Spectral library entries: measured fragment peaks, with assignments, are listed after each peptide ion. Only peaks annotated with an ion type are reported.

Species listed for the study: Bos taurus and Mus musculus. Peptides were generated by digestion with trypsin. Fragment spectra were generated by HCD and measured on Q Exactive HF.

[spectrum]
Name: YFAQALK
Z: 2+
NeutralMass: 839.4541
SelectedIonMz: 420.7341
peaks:
84.045,76 [immonium Q-NH3]; 84.081,122 [immonium K-NH3]; 86.097,481 [immonium L/I]; 101.071,73 [immonium Q];
120.081,479 [immonium F]; 129.102,190 [y1-H2O]; 130.086,116 [y1-NH3]; 136.076,1000 [immonium Y];
147.113,233 [y1]; 260.197,82 [y2]; 271.140,173 [internal-AQA]; 283.144,228 [a2];
311.140,30 [b2]; 331.232,90 [y3]; 347.169,41 [internal-FAQ]; 418.209,41 [internal-FAQA];
530.331,128 [y5]; 677.399,38 [y6]
Chance of being right: 0.90

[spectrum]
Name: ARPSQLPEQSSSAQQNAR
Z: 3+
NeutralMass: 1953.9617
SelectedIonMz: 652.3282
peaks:
175.119,410 [y1]; 199.107,295 [internal-PE-CO]; 211.119,334 [b2-NH3]; 227.102,578 [internal-PE];
228.143,151 [b2]; 246.157,157 [y2]; 313.151,241 [internal-PSQ]; 355.162,475 [internal-PEQ];
360.199,211 [y3]; 488.256,471 [y4]; 512.297,173 [a5]; 529.745,133 [y10-H2O^2+];
540.289,790 [b5]; 599.296,193 [y5-NH3]; 616.311,525 [y5]; 687.350,446 [y6];
774.385,693 [y7]; 861.418,793 [y8]; 879.466,596 [b8]; 948.454,1000 [y9];
1007.528,183 [b9]; 1059.483,244 [y10-NH3]; 1076.505,346 [y10]; 1302.608,237 [y12];
1866.892,145 [y17-NH3]
Chance of being right: 0.99

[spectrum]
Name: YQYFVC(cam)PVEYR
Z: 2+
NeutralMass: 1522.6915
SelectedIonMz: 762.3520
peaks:
120.081,65 [immonium F]; 136.076,1000 [immonium Y]; 158.092,35 [y1-NH3]; 175.119,111 [y1];
264.134,49 [a2]; 275.102,200 [b2-NH3]; 283.144,106 [internal-YF-CO]; 292.129,654 [b2];
311.139,110 [internal-YF]; 326.170,61 [internal-PVE]; 338.182,227 [y2]; 357.160,60 [internal-VC(cam)P];
410.205,34 [internal-YFV]; 439.198,30 [internal-QYF]; 455.194,135 [b3]; 467.225,38 [y3];
486.204,40 [internal-C(cam)PVE]; 646.315,58 [y5-NH3]; 663.345,302 [y5]; 805.364,34 [y6-H2O];
806.349,79 [y6-NH3]; 823.373,410 [y6]; 922.444,372 [y7]; 1069.512,480 [y8];
1232.573,647 [y9]; 1343.603,43 [y10-NH3]
Chance of being right: 0.99

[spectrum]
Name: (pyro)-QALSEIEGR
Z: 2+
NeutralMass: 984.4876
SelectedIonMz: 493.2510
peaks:
86.097,1000 [immonium L/I]; 102.055,34 [immonium E]; 112.087,19 [immonium R-NH3]; 155.082,42 [a2];
157.134,68 [internal-AL-CO]; 158.093,66 [y1-NH3]; 173.129,113 [internal-LS-CO]; 175.119,147 [y1];
183.077,50 [b2]; 183.113,86 [internal-LS-H2O]; 185.129,41 [internal-AL]; 189.087,86 [internal-SE-CO];
199.071,199 [internal-SE-H2O]; 201.123,89 [internal-LS]; 215.114,45 [y2-NH3]; 215.140,47 [internal-EI-CO];
217.082,163 [internal-SE]; 225.125,18 [internal-EI-H2O]; 232.140,427 [y2]; 237.638,18 [y4^2+];
243.135,55 [internal-EI]; 268.166,88 [a3]; 296.160,98 [b3]; 312.156,36 [internal-LSE-H2O];
330.165,35 [internal-LSE]; 343.171,23 [y3-H2O]; 344.157,26 [y3-NH3]; 355.198,32 [a4];
361.183,371 [y3]; 365.182,112 [b4-H2O]; 383.193,77 [b4]; 474.267,501 [y4];
585.302,77 [y5-H2O]; 603.309,261 [y5]; 672.331,18 [y6-H2O]; 690.341,362 [y6]
Chance of being right: 0.99

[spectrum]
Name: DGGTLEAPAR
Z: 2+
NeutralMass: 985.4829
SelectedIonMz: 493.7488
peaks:
70.066,256 [immonium P]; 74.061,81 [immonium T]; 86.097,267 [immonium L/I]; 88.040,106 [a1];
131.081,58 [internal-GT-CO]; 141.066,44 [internal-GT-H2O]; 145.061,102 [a2]; 158.092,59 [y1-NH3];
159.076,77 [internal-GT]; 169.098,76 [internal-AP]; 173.056,322 [b2]; 175.119,284 [y1];
187.144,161 [internal-TL-CO]; 197.128,52 [internal-TL-H2O]; 198.088,67 [internal-GGT-H2O]; 212.067,48 [b3-H2O];
215.139,90 [internal-TL]; 216.098,52 [internal-GGT]; 230.077,337 [b3]; 243.133,63 [internal-LE];
303.131,63 [a4]; 313.115,337 [b4-H2O]; 326.182,251 [y3-NH3]; 331.125,183 [b4];
343.209,377 [y3]; 397.219,67 [y4-NH3]; 398.719,87 [y8-H2O^2+]; 414.246,901 [y4];
426.197,64 [b5-H2O]; 525.278,144 [y5-H2O]; 543.289,1000 [y5]; 656.373,456 [y6];
757.424,71 [y7]
Chance of being right: 0.99